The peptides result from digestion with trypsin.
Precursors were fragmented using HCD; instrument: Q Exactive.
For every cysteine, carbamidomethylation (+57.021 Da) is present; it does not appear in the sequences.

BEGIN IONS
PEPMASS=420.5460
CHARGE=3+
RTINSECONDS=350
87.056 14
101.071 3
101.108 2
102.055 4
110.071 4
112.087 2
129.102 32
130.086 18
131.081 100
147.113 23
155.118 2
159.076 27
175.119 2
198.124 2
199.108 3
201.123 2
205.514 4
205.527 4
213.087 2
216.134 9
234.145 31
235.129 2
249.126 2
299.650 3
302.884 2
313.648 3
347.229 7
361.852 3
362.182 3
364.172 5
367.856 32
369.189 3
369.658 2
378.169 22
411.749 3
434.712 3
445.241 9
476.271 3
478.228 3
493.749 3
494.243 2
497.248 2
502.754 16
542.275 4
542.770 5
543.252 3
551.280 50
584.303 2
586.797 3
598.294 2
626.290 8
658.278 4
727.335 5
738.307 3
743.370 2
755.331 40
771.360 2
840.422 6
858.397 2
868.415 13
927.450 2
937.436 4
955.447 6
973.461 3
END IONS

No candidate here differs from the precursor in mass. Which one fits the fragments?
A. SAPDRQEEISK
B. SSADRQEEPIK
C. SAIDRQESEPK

A, that is, SAPDRQEEISK. Tally of matched b and y ions: 9 for A, 2 for B and 4 for C.

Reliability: 99%
Fragment annotation:
y1: 147.113
y2: 234.145
y3: 347.229
y4: 476.271
y7 2+: 445.241
y8 2+: 502.754
y9 2+: 551.280
y9 3+: 367.856
y10 2+: 586.797
b2: 159.076
y1-H2O: 129.102
y1-NH3: 130.086
y2-H2O: 216.134
y8-H2O 2+: 493.749
y8-NH3 2+: 494.243
y9-H2O 2+: 542.275
y9-NH3 2+: 542.770
a2: 131.081
int(IS): 201.123
int(PD): 213.087
int(PDR): 369.189
int(PDRQ): 497.248
int(RQEE): 543.252
int(PDRQE): 626.290
int(PDRQEE): 755.331
imm(Q): 101.071
imm(K): 101.108
imm(E): 102.055
imm(R-NH3): 112.087